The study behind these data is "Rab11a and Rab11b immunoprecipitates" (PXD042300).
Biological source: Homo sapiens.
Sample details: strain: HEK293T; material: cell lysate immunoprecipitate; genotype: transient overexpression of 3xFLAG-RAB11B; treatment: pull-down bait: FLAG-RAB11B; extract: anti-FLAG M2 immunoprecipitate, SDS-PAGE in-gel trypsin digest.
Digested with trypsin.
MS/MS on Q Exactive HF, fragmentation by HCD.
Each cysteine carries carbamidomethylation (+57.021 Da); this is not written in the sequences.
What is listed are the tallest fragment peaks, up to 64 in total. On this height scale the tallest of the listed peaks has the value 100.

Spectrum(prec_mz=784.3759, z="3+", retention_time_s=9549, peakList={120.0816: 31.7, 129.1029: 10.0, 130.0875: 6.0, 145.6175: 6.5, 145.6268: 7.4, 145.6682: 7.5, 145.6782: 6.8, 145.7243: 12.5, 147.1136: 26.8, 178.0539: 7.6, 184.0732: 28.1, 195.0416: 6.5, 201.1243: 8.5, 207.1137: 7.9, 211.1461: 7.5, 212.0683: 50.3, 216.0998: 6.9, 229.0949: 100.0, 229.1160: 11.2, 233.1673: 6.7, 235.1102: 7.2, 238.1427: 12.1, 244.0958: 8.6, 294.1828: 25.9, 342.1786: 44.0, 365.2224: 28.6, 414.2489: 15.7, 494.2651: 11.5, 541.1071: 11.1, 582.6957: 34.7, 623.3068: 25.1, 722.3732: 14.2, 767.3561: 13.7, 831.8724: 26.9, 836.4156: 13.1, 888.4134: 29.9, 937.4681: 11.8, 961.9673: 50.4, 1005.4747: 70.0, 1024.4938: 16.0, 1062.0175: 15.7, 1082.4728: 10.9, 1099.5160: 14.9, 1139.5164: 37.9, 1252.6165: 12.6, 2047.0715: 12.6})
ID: NNLSFIETSALDSTNVEEAFK with a sodium ion in place of a proton (+21.982 Da) (unlocalised)
How sure: fairly confident
Protein match: Ras-related protein Rab-11B (RAB11B, Q15907)
Organism: Homo sapiens
Identified fragments:
| m/z | ion |
|---|---|
| 120.0816 | F immonium |
| 129.1029 | y1-H2O |
| 130.0875 | y1-NH3 |
| 147.1136 | y1 |
| 201.1243 | int LS |
| 207.1137 | int SF-CO |
| 212.0683 | b2-NH3 |
| 216.0998 | int TN |
| 229.0949 | b2 |
| 235.1102 | int SF |
| 294.1828 | y2 |
| 342.1786 | b3 |
| 365.2224 | y3 |
| 494.2651 | y4 |
| 623.3068 | y5 |
| 722.3732 | y6 |
| 831.8724 | y15++ |
| 836.4156 | y7 |
| 888.4134 | y16++ |
| 937.4681 | y8 |
| 961.9673 | y17++ |
| 1005.4747 | y18++ |
| 1024.4938 | y9 |
| 1062.0175 | y19++ |
| 1082.4728 | b10-NH3 |
| 1099.5160 | b10 |
| 1139.5164 | y10 |
| 1252.6165 | y11 |